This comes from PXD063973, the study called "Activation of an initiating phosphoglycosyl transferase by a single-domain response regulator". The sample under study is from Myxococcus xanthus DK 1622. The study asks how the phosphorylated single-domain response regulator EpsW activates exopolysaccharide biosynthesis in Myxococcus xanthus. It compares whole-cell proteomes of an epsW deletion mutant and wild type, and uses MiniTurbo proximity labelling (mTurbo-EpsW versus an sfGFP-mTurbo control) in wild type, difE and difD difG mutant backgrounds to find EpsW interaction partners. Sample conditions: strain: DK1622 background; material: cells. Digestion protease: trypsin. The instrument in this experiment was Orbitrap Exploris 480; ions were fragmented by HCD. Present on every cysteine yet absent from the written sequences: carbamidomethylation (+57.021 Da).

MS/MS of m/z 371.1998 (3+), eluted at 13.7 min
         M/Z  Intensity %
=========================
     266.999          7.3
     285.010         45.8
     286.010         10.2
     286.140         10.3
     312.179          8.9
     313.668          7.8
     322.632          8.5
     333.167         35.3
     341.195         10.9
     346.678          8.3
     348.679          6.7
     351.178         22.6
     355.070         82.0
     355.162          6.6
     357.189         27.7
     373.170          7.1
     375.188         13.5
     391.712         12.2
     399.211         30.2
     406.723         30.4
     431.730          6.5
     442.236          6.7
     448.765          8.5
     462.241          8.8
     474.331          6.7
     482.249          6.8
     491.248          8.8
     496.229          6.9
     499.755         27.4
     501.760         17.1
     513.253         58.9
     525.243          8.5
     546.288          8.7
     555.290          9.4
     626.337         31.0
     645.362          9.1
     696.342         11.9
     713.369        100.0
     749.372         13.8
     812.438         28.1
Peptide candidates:
* LGEVSLNSHR | 99%
Chemical formula: C46H78N16O16; Theoretical neutral mass: 1110.5782 Da; Precursor error: -0.5 ppm; Cleavages seen: 7 of 9; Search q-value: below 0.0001; From protein: MYXO-CTERM domain-containing protein (MXAN_5453, Q1D177); Location: 167-176; Organism: Myxococcus xanthus; Observed mass: 1110.578 Da; Order not shown by the fragments: G2-E3, H9-R10
Fragment assignments: 286.14 (int(GEV)), 312.18 (y2), 348.68 (y6-NH3^2), 357.19 (y6^2), 373.17 (int(GEVS)), 399.21 (y3), 406.72 (y7^2), 462.24 (y8-H2O^2), 496.23 (y4-NH3), 499.76 (y9^2), 513.25 (y4), 626.34 (y5), 696.34 (y6-NH3), 812.44 (y7)